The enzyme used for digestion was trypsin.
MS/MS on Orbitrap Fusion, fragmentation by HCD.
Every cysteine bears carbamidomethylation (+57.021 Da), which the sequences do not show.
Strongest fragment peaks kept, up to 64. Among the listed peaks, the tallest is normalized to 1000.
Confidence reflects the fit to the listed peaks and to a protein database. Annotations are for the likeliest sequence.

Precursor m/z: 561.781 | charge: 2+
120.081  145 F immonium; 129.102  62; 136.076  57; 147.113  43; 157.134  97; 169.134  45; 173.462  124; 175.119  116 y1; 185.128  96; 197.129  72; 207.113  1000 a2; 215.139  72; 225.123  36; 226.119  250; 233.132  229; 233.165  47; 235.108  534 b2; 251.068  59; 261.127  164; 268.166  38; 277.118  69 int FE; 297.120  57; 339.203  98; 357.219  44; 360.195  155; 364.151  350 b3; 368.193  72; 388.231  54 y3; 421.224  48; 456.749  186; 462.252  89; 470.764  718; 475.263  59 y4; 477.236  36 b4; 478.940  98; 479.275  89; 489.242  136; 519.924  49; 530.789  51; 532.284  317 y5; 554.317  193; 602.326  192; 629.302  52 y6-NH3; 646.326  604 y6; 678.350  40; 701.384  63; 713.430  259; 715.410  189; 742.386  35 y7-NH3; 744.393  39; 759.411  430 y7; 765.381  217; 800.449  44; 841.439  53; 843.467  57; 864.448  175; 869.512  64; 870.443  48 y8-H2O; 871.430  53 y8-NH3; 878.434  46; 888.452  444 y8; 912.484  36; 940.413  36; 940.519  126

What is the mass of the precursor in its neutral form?
1121.547 Da, calculated as (m/z − 1.00728) × 2.

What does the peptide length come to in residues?
10 residues long.

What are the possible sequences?
SFELNGSNVR (prob. 0.99)

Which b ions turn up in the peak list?
b2, b3 and b4.

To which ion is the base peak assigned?
It is a2 at m/z 207.113: the first 2 residues (SF), charge 1+, minus CO.

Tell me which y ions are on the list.
y1, y3, y4, y5, y6, y7 and y8.